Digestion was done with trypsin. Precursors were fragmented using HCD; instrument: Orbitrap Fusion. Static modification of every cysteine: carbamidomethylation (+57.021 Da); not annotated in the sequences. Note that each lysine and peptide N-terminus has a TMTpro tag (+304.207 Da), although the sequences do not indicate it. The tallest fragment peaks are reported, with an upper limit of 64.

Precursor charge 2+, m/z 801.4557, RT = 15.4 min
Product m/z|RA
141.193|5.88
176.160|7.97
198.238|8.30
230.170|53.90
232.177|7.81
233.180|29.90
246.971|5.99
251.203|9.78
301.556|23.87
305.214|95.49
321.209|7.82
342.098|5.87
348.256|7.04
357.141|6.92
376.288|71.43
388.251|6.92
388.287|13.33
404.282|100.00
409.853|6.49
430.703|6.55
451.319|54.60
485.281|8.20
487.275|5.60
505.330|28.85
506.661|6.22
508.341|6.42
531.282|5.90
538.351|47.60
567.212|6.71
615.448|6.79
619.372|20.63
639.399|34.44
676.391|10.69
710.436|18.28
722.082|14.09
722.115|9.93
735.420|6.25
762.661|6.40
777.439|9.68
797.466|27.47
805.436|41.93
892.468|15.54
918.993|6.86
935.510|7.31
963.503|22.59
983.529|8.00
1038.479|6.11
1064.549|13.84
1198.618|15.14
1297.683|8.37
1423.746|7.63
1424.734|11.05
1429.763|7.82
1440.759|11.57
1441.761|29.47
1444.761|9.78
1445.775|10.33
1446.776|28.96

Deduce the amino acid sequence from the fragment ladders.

For the precursor at m/z 801.4557 in charge state 2+, the neutral mass is 1600.897 Da.

For the y series, read from the C-terminus and start from water plus a proton (19.018):
y1 451.319: +432.301 = K(+304.21)
y2 538.351: +87.032 = S
y3 639.399: +101.048 = T
y4 710.436: +71.037 = A
y5 797.466: +87.030 = S
y(n) 983.529: +186.063 = a mass that would fit W, or A + D, or E + G
y(n) 1198.618: +215.089 = a mass that would fit N + T, or Q + S
How far from the last y ion to MH+? 403.29 = V with the terminal +304.21

Beginning at a proton (1.007), read the b ions from the N-terminus:
b1 404.282: +403.275 = V with the terminal +304.21
b2 505.330: +101.048 = T
b3 619.372: +114.042 = N
b4 676.391: +57.019 = G
b5 805.436: +129.045 = E
b6 892.468: +87.032 = S
b7 963.503: +71.035 = A
b8 1064.549: +101.046 = T
Between the last b ion and the whole peptide (MH+ - H2O): 519.34 = a mass that would fit K(+304.21) + S

The match is VTNGESATSK (calculated mass 1600.892 Da).

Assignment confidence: confident, 99%
Explained peaks: 305.214: whole tag, 376.288: a1+, 404.282: b1+, 451.319: y1+, 505.330: b2+, 538.351: y2+, 619.372: b3+, 639.399: y3+, 676.391: b4+, 710.436: y4+, 777.439: a5+, 797.466: y5+, 805.436: b5+, 892.468: b6+, 935.510: a7+, 963.503: b7+, 983.529: y7+, 1064.549: b8+, 1198.618: y9+